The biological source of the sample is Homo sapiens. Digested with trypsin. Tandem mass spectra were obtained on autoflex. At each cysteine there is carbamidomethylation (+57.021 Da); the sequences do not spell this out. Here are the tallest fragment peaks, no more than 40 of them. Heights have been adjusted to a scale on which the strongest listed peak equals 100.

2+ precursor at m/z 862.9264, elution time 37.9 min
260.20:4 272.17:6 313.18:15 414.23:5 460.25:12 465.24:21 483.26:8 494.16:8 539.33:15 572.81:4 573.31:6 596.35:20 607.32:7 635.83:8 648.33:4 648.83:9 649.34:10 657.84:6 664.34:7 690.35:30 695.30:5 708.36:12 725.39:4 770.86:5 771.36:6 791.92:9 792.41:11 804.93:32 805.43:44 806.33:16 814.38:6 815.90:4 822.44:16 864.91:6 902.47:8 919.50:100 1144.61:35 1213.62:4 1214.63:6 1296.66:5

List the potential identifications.
1. ALQTS(+79.97)PQPPEGPGLPR [confident]

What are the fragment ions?
- 272.17: y2
- 313.18: b3
- 414.23: b4
- 460.25: y9++
- 483.26: b5-H3PO4
- 494.16: internal QTS(+79.97)P
- 539.33: y5
- 572.81: y11++
- 596.35: y6
- 607.32: y12-H3PO4++
- 657.84: y13-H3PO4++
- 708.36: b7-H3PO4
- 725.39: y7
- 770.86: y14++
- 771.36: y14++ isotope
- 805.43: b8-H3PO4
- 806.33: b7
- 822.44: y8
- 902.47: b9-H3PO4
- 919.50: y9
- 1144.61: y11
- 1213.62: y12-H3PO4
- 1214.63: y12-H3PO4 isotope

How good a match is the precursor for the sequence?
theoretical_mz=862.9220; error=+5.1 ppm.